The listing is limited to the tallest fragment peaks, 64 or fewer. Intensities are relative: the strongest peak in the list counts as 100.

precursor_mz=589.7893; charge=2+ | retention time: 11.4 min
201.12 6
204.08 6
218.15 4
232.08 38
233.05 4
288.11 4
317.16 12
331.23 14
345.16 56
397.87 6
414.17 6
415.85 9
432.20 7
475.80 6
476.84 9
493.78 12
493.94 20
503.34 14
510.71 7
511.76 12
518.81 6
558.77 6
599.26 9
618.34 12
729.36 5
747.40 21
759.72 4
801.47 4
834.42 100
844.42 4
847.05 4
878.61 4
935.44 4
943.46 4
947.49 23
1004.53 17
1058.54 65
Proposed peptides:
#1 C[+71.0371]GISEDATIAK (99%)
PTMs: propionamide on C1
Explained intensity: 58%
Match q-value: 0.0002
Peak assignments: y2 +AK 218.15 | y3 +I 331.23 | y6 +DAT 618.34 | y7 +E 747.40 | y8 +S 834.42 | y9 +I 947.49 | y10 +G 1004.53 | b2 +C[+71.0371]G 232.08 | b3 +I 345.16 | b4 +S 432.20 | y2-NH3 201.12 | a2 204.08 | a3 317.16

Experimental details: The sample derives from Dicentrarchus labrax. Sample conditions: run type: pooled QC. Digested with trypsin. These spectra were measured on TripleTOF 5600.